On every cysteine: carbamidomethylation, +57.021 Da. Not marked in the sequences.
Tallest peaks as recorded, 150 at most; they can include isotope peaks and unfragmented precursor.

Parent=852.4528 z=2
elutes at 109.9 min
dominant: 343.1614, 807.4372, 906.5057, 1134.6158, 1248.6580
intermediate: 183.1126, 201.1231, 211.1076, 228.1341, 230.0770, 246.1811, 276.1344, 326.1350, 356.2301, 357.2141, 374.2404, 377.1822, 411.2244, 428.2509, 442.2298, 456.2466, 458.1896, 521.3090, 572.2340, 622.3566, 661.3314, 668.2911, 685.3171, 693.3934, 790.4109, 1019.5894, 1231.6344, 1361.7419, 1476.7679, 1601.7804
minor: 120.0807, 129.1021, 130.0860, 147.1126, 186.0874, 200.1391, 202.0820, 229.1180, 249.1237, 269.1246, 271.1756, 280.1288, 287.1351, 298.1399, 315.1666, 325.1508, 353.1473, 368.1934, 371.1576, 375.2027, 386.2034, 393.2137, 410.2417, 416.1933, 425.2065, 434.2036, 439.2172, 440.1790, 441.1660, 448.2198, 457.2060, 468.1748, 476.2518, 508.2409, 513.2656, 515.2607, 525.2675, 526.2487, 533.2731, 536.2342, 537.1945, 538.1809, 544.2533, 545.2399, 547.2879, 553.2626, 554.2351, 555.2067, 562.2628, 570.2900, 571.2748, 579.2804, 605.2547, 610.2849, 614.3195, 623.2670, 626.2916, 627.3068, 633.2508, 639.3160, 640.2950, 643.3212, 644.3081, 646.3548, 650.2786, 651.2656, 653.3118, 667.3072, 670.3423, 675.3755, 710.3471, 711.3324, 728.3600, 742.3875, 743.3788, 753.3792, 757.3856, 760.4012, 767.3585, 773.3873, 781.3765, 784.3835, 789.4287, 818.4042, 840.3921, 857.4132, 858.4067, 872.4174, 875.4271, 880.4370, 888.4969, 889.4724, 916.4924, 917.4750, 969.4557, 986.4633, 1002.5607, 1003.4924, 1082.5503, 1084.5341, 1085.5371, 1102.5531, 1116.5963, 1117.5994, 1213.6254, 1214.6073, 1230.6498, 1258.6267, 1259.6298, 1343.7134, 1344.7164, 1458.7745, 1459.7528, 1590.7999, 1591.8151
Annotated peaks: imm(F) = 120.0807, y1-H2O = 129.1021, y1-NH3 = 130.0860, y1 = 147.1126, internal NA = 186.0874, a2 = 200.1391, internal DI-CO = 201.1231, internal ND-CO = 202.0820, b2-NH3 = 211.1076, b2 = 228.1341, internal DI = 229.1180, internal ND = 230.0770, y2 = 246.1811, internal TF = 249.1237, internal NAT-H2O = 269.1246, internal FQ = 276.1344, internal NAT = 287.1351, a3 = 315.1666, b3-H2O = 325.1508, b3-NH3 = 326.1350, b3 = 343.1614, y3-H2O = 356.2301, y3-NH3 = 357.2141, y3 = 374.2404, internal FQV = 375.2027, internal TFQ = 377.1822, internal VNAT = 386.2034, a4 = 428.2509, internal NATF = 434.2036, b4-NH3 = 439.2172, internal NDLV = 442.2298, internal ATFQ = 448.2198, b4 = 456.2466, internal NDIN = 457.2060, internal DIND = 458.1896, internal TFQV = 476.2518, y4 = 521.3090, b5-NH3 = 553.2626, b5 = 570.2900, y5 = 622.3566, b6-H2O = 667.3072, b6-NH3 = 668.2911, b6 = 685.3171, y6 = 693.3934, b7-NH3 = 781.3765, y7-H2O = 789.4287, y7-NH3 = 790.4109, y7 = 807.4372, b8-NH3 = 880.4370, y8-H2O = 888.4969, y8-NH3 = 889.4724, y8 = 906.5057, y9-NH3 = 1002.5607, y9 = 1019.5894, b10 = 1082.5503, y10-H2O = 1116.5963, y10-H2O iso1 = 1117.5994, y10 = 1134.6158, y11-H2O = 1230.6498, y11-NH3 = 1231.6344, y11 = 1248.6580, y12-NH3 = 1344.7164, y12 = 1361.7419, y13-NH3 = 1459.7528, y13 = 1476.7679, y14 = 1590.7999, y14 iso1 = 1591.8151
Call: INDINDLVNATFQVK
P(correct): 99%
PTMs: none
Theoretical neutral mass: 1702.8890 Da
Precursor mass error: +1.2 ppm
Backbone bonds with an ion: 14 of 14
Protein match: HTH-type transcriptional regulator SarR (sarR, Q7A2M3)
Protein positions: 4-18
Protein's organism: Staphylococcus aureus
Measured neutral mass: 1702.891 Da
Stretches of unproven order: none

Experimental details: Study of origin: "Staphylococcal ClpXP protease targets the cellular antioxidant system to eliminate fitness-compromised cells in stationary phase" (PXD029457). The sample comes from Staphylococcus aureus. Cleaved with trypsin. Data were collected on Orbitrap Fusion Lumos.